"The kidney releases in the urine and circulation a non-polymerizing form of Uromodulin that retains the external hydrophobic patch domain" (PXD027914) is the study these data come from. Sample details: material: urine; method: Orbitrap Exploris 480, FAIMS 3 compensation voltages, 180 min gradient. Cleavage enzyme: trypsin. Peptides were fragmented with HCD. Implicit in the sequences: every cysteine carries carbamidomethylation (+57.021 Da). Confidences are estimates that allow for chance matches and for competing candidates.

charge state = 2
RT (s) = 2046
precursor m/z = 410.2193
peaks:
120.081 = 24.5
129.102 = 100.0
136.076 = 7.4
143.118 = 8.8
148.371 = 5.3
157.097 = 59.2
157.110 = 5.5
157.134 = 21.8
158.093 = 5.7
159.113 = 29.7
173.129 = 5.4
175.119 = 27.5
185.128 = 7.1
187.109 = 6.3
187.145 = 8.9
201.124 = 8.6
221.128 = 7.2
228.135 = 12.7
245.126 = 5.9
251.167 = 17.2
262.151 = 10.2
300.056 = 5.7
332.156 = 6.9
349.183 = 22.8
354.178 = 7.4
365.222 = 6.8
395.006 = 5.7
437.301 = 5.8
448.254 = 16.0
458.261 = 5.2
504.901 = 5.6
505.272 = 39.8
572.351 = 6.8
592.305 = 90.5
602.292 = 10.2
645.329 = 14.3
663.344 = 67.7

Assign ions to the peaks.
175.119 → y1
262.151 → y2
349.183 → y3
448.254 → y4
505.272 → y5
592.305 → y6
663.344 → y7
157.097 → b1
228.135 → b2
157.110 → y1-H2O
158.093 → y1-NH3
245.126 → y2-NH3
332.156 → y3-NH3
354.178 → b4-H2O
129.102 → a1
159.113 → VS-CO internal
187.109 → VS internal

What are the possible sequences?
[Carbamyl]-LASGVSSR (prob. 0.90)

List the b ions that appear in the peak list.
b1 and b2.